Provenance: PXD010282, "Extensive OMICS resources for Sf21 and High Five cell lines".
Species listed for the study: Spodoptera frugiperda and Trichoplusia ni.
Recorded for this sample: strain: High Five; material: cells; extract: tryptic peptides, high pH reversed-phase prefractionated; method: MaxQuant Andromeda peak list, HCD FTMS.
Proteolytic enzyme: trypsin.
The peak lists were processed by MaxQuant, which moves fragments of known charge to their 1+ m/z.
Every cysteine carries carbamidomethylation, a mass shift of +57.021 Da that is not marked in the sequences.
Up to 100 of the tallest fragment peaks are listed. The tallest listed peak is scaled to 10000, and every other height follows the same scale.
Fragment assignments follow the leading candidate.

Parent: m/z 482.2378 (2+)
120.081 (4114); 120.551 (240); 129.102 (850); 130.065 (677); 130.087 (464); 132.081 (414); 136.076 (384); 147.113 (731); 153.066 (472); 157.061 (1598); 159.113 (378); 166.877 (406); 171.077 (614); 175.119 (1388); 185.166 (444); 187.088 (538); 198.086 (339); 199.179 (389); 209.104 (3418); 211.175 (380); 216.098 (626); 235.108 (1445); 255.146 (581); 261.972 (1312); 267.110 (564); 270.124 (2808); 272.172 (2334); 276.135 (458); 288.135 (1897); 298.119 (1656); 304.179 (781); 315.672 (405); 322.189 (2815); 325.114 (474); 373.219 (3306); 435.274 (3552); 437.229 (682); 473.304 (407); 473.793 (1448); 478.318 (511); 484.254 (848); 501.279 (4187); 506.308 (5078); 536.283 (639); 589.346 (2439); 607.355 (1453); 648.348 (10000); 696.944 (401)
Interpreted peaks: immonium F = 120.081; y1 = 175.119; y2-NH3 = 255.146; y2 = 272.172; int FQ = 276.135; a2 = 288.135; b2-H2O = 298.119; y5-H2O^2+ = 315.672; y3 = 373.219; y4-NH3 = 484.254; y4 = 501.279; y5 = 648.348
Best hit: EWFQTPR (prob. 0.98)
Precursor error: +0.0 ppm | Intensity explained: 44% | Order not shown by the fragments: E1-W2